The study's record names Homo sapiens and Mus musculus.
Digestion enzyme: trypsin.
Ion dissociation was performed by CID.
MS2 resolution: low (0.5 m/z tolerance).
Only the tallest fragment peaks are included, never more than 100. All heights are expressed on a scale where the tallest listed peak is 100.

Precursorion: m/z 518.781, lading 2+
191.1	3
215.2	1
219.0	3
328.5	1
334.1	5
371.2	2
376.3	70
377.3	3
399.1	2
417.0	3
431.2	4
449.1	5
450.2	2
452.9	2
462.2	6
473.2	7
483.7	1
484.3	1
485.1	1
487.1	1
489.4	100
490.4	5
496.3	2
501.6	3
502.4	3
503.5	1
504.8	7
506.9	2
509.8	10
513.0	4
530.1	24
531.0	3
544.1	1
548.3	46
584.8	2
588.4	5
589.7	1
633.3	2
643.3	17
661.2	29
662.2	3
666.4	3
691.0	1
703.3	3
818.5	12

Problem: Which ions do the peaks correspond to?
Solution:
m/z 376.3: y1
m/z 489.4: y2
m/z 588.4: y3
m/z 818.5: y5
m/z 219.0: b2
m/z 334.1: b3
m/z 449.1: b4
m/z 548.3: b5
m/z 661.2: b6
m/z 431.2: b4-H2O
m/z 530.1: b5-H2O
m/z 643.3: b6-H2O
m/z 191.1: a2
m/z 633.3: a6
m/z 509.8: parent-H2O++
m/z 377.3: y1 iso1
m/z 450.2: b4 iso1
m/z 490.4: y2 iso1
m/z 531.0: b5-H2O iso1
m/z 662.2: b6 iso1

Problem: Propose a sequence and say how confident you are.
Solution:
1. SMDDVIK(+229.16) (prob. 98%)